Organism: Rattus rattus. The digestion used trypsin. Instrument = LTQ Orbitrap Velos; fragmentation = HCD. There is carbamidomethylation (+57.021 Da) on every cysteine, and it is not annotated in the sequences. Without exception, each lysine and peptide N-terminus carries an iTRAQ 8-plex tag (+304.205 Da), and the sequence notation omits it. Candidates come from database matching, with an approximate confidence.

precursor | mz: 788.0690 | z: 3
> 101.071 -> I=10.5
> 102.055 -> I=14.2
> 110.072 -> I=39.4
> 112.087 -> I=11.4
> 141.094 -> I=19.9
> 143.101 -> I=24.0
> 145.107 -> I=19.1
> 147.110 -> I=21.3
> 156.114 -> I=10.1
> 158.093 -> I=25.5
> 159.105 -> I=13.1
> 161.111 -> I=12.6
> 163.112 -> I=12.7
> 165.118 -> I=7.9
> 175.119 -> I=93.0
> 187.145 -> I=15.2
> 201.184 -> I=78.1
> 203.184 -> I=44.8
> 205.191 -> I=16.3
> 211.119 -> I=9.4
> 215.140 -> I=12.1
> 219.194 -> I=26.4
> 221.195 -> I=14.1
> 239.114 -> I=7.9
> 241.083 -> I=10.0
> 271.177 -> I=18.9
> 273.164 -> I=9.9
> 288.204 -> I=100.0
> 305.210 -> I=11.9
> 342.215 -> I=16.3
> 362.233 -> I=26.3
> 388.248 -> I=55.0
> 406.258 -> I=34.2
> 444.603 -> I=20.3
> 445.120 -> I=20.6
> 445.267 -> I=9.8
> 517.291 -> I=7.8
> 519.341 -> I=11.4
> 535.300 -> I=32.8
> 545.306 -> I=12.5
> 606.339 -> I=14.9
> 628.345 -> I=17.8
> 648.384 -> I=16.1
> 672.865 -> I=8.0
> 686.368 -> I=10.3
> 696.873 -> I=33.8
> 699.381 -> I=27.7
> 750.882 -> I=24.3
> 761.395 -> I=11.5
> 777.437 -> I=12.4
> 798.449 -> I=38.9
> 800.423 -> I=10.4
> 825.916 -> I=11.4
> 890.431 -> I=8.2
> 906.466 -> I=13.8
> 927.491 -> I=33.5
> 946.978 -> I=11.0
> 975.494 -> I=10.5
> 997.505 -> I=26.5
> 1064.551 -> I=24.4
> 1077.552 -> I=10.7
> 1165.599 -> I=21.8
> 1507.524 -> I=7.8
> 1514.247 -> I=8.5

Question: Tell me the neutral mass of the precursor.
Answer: 2361.185 Da, i.e. (m/z − 1.00728) × 3.

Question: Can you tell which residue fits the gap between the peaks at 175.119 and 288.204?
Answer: The residue matching the gap of 113.085 is leucine or isoleucine (L/I), residue mass 113.084.

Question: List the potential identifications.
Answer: TLEEEARTHEVAM[Oxidation]QELR [almost certain]

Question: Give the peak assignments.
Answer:
101.071: imm(Q)
102.055: imm(E)
110.072: imm(H)
112.087: imm(R-NH3)
158.093: y(1)-NH3+
175.119: y(1)+
271.177: y(2)-NH3+
273.164: y(4)++
288.204: y(2)+
305.210: intact tag
406.258: b(1)+
519.341: b(2)+
545.306: y(4)+
628.345: y(5)-CH4SO+
648.384: b(3)+
686.368: b(9)++
699.381: y(6)-CH4SO+
750.882: b(10)++
777.437: b(4)+
798.449: y(7)-CH4SO+
800.423: b(11)++
906.466: b(5)+
927.491: y(8)-CH4SO+
1064.551: y(9)-CH4SO+
1165.599: y(10)-CH4SO+

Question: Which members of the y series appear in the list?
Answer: y1, y2 and y4.

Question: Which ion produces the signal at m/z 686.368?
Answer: m/z 686.368 is due to b(9)++, that is, the first 9 residues (TLEEEARTH), charge 2+.